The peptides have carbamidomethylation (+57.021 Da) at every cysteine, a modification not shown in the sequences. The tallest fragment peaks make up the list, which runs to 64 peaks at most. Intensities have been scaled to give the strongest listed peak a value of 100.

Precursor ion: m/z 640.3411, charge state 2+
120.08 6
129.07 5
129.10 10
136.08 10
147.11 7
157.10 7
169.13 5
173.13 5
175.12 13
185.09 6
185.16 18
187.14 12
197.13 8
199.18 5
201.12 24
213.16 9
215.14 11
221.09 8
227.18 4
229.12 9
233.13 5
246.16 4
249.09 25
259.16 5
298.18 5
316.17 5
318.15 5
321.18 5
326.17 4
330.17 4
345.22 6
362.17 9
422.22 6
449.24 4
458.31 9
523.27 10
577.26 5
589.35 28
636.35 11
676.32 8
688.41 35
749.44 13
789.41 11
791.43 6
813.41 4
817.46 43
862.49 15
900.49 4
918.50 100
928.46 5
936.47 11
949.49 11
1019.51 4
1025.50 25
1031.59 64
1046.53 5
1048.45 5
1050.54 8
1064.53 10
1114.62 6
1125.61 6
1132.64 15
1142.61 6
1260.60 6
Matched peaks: y(1)+ +R = 175.12; y(2)+ +A = 246.16; y(3)+ +V = 345.22; y(4)+ +I = 458.31; y(5)+ +M = 589.35; y(6)+ +V = 688.41; y(7)+ +E = 817.46; y(8)+ +T = 918.50; y(9)+ +L = 1031.59; y(10)+ +T = 1132.64; b(2)+ +M(ox)T = 249.09; b(3)+ +L = 362.17; y(8)-H2O+ = 900.49; y(10)-H2O+ = 1114.62; b(2)-CH4SO+ = 185.09; b(3)-CH4SO+ = 298.18; a(2)+ = 221.09; internal-IV-CO = 185.16; internal-TL-CO = 187.14; internal-TL-H2O = 197.13; internal-EV-CO = 201.12; internal-IV = 213.16; internal-TL = 215.14; internal-EV = 229.12; internal-TEV = 330.17
Assignment: M(ox)TLTEVMIVAR
Conf.: 99%
Other possibilities: none in contention
Molecular formula: C54H98N14O17S2
Mass error: +0.1 ppm
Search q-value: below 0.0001
Measured neutral mass: 1278.668 Da
Order not shown by the fragments: none
Probably mixed in: ELKEANEQLLLLTTSSK, charge 3, m/z 639.69; its peaks: y(1)+ = 147.11; y(3)+ = 321.18; y(4)+ = 422.22; y(5)+ = 523.27; y(6)+ = 636.35; y(7)+ = 749.44

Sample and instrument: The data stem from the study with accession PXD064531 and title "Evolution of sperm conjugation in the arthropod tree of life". Conditions of this sample: organism: Cuerna striata; material: spermatostyles (pooled from several males); extract: SDS-PAGE gel slice, in-gel tryptic digest; fraction: gel slice 2. The digest was prepared with trypsin. Analysis was carried out on Orbitrap Fusion Lumos.